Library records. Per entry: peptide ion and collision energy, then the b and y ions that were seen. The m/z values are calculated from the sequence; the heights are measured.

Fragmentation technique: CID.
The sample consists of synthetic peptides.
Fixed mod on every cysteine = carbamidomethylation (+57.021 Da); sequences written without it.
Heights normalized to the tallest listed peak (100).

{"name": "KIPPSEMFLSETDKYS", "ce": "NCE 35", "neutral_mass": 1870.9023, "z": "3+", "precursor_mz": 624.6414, "ions": [[199.11, 1, "y(3)^2+"], [242.19, 3, "b(2)"], [262.17, 1, "b(5)^2+"], [269.11, 2, "y(2)"], [307.15, 1, "y(5)^2+"], [339.24, 2, "b(3)"], [392.21, 1, "b(7)^2+"], [397.21, 2, "y(3)"], [415.18, 2, "y(7)^2+"], [436.29, 1, "b(4)"], [465.74, 2, "b(8)^2+"], [471.72, 3, "y(8)^2+"], [512.24, 5, "y(4)"], [522.28, 18, "b(9)^2+"], [523.32, 5, "b(5)"], [565.80, 5, "b(10)^2+"], [613.28, 21, "y(5)"], [630.32, 1, "b(11)^2+"], [652.37, 2, "b(6)"], [675.30, 1, "y(11)^2+"], [680.84, 4, "b(12)^2+"], [738.36, 3, "b(13)^2+"], [742.33, 4, "y(6)"], [767.34, 2, "y(13)^2+"], [783.41, 3, "b(7)"], [802.41, 43, "b(14)^2+"], [815.87, 12, "y(14)^2+"], [829.36, 11, "y(7)"], [872.41, 13, "y(15)^2+"], [883.94, 100, "b(15)^2+"], [930.48, 3, "b(8)"], [942.44, 1, "y(8)"], [1043.56, 3, "b(9)"], [1089.51, 1, "y(9)"], [1259.63, 1, "b(11)"], [1475.71, 1, "b(13)"]]}

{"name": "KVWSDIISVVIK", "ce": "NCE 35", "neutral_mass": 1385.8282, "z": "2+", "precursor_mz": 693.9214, "ions": [[228.17, 5, "b(2)"], [260.20, 8, "y(2)"], [329.73, 1, "y(6)^2+"], [359.27, 6, "y(3)"], [365.20, 1, "b(6)^2+"], [386.27, 1, "y(7)^2+"], [414.25, 6, "b(3)"], [421.74, 1, "b(7)^2+"], [458.33, 4, "y(4)"], [465.26, 1, "b(8)^2+"], [487.30, 1, "y(9)^2+"], [501.28, 3, "b(4)"], [514.79, 1, "b(9)^2+"], [545.37, 19, "y(5)"], [564.33, 2, "b(10)^2+"], [580.34, 3, "y(10)^2+"], [616.31, 13, "b(5)"], [620.87, 3, "b(11)^2+"], [629.87, 1, "y(11)^2+"], [658.45, 18, "y(6)"], [729.39, 8, "b(6)"], [771.53, 22, "y(7)"], [842.48, 11, "b(7)"], [886.56, 17, "y(8)"], [929.51, 5, "b(8)"], [973.59, 40, "y(9)"], [1028.58, 15, "b(9)"], [1127.65, 25, "b(10)"], [1159.67, 100, "y(10)"], [1240.73, 11, "b(11)"], [1258.74, 41, "y(11)"]]}

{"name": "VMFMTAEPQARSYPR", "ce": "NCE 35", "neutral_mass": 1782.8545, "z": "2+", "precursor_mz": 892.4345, "ions": [[272.17, 5, "y(2)"], [378.18, 10, "b(3)"], [435.24, 7, "y(3)"], [439.24, 2, "y(7)^2+"], [487.76, 100, "y(8)^2+"], [509.23, 2, "b(4)"], [522.27, 18, "y(4)"], [552.28, 4, "y(9)^2+"], [587.80, 4, "y(10)^2+"], [610.27, 2, "b(5)"], [631.80, 2, "b(11)^2+"], [638.33, 9, "y(11)^2+"], [675.32, 5, "b(12)^2+"], [678.37, 3, "y(5)"], [681.31, 4, "b(6)"], [703.85, 9, "y(12)^2+"], [749.41, 5, "y(6)"], [777.38, 16, "y(13)^2+"], [805.38, 3, "b(14)^2+"], [810.35, 9, "b(7)"], [842.90, 5, "y(14)^2+"], [877.46, 9, "y(7)"], [974.52, 53, "y(8)"], [1035.46, 1, "b(9)"], [1103.56, 5, "y(9)"], [1106.50, 1, "b(10)"], [1174.60, 5, "y(10)"], [1262.60, 10, "b(11)"], [1275.64, 4, "y(11)"], [1349.63, 6, "b(12)"], [1406.68, 2, "y(12)"], [1512.70, 20, "b(13)"], [1553.75, 1, "y(13)"], [1609.75, 6, "b(14)"]]}

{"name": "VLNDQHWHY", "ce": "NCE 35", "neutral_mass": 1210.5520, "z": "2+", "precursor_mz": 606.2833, "ions": [[182.08, 2, "y(1)"], [213.16, 12, "b(2)"], [319.14, 14, "y(2)"], [327.20, 4, "b(3)"], [354.18, 1, "b(6)^2+"], [385.67, 2, "y(5)^2+"], [442.23, 13, "b(4)"], [443.19, 10, "y(6)^2+"], [447.22, 1, "b(7)^2+"], [500.21, 100, "y(7)^2+"], [505.22, 28, "y(3)"], [515.75, 71, "b(8)^2+"], [556.75, 58, "y(8)^2+"], [570.29, 7, "b(5)"], [642.28, 20, "y(4)"], [707.35, 22, "b(6)"], [770.34, 14, "y(5)"], [885.36, 18, "y(6)"], [893.43, 13, "b(7)"], [999.41, 54, "y(7)"], [1030.49, 5, "b(8)"], [1112.49, 2, "y(8)"]]}

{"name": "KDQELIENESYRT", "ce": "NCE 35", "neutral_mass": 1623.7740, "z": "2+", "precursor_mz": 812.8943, "ions": [[244.13, 19, "b(2)"], [276.17, 9, "y(2)"], [364.20, 1, "b(6)^2+"], [372.19, 10, "b(3)"], [385.18, 1, "y(6)^2+"], [439.23, 20, "y(3)"], [501.23, 14, "b(4)"], [506.24, 1, "y(8)^2+"], [526.26, 63, "y(4)"], [550.27, 2, "b(9)^2+"], [593.78, 21, "b(10)^2+"], [614.31, 24, "b(5)"], [627.30, 1, "y(10)^2+"], [655.30, 30, "y(5)"], [675.31, 8, "b(11)^2+"], [691.33, 7, "y(11)^2+"], [727.40, 48, "b(6)"], [769.35, 100, "y(6)"]]}

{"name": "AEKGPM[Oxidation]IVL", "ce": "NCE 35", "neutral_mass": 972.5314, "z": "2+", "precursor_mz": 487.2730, "ions": [[201.09, 8, "b(2)"], [231.17, 9, "y(2)"], [242.13, 1, "b(5)^2+"], [329.18, 8, "b(3)"], [344.25, 2, "y(3)"], [372.19, 13, "b(7)^2+"], [386.20, 2, "b(4)"], [387.23, 1, "y(7)^2+"], [421.73, 100, "b(8)^2+"], [451.75, 2, "y(8)^2+"], [588.34, 2, "y(5)"], [630.29, 6, "b(6)"], [645.36, 6, "y(6)"], [743.38, 24, "b(7)"], [773.46, 17, "y(7)"], [842.44, 19, "b(8)"], [902.50, 1, "y(8)"]]}

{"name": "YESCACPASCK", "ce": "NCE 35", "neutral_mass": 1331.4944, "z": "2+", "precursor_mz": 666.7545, "ions": [[293.11, 32, "b(2)"], [307.14, 9, "y(2)"], [361.65, 1, "y(6)^2+"], [380.15, 7, "b(3)"], [394.18, 18, "y(3)"], [397.17, 1, "y(7)^2+"], [465.21, 3, "y(4)"], [477.19, 2, "y(8)^2+"], [520.70, 49, "y(9)^2+"], [540.18, 5, "b(4)"], [562.27, 78, "y(5)"], [585.22, 4, "y(10)^2+"], [611.21, 11, "b(5)"], [722.30, 48, "y(6)"], [771.24, 21, "b(6)"], [793.33, 35, "y(7)"], [868.30, 1, "b(7)"], [939.33, 13, "b(8)"], [953.36, 22, "y(8)"], [1026.37, 8, "b(9)"], [1040.40, 100, "y(9)"], [1169.44, 2, "y(10)"], [1186.40, 4, "b(10)"]]}

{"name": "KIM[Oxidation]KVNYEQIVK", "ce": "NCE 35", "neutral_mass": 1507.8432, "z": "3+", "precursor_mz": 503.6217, "ions": [[147.11, 6, "y(1)"], [180.14, 1, "y(3)^2+"], [195.11, 1, "b(3)^2+"], [242.19, 3, "b(2)"], [244.17, 1, "y(4)^2+"], [246.18, 8, "y(2)"], [259.16, 1, "b(4)^2+"], [308.69, 3, "y(5)^2+"], [308.70, 3, "b(5)^2+"], [359.27, 2, "y(3)"], [365.72, 2, "b(6)^2+"], [389.22, 11, "b(3)"], [390.22, 5, "y(6)^2+"], [447.24, 3, "y(7)^2+"], [447.25, 3, "b(7)^2+"], [487.32, 17, "y(4)"], [496.77, 8, "y(8)^2+"], [511.77, 2, "b(8)^2+"], [517.32, 5, "b(4)"], [560.82, 11, "y(9)^2+"], [575.80, 19, "b(9)^2+"], [616.37, 28, "y(5)"], [616.39, 28, "b(5)"], [632.34, 34, "b(10)^2+"], [634.34, 41, "y(10)^2+"], [681.88, 28, "b(11)^2+"], [690.88, 100, "y(11)^2+"], [730.43, 3, "b(6)"], [779.43, 18, "y(6)"], [893.47, 10, "y(7)"], [893.49, 10, "b(7)"], [992.54, 4, "y(8)"], [1022.53, 2, "b(8)"], [1120.64, 3, "y(9)"], [1150.59, 1, "b(9)"], [1263.68, 1, "b(10)"]]}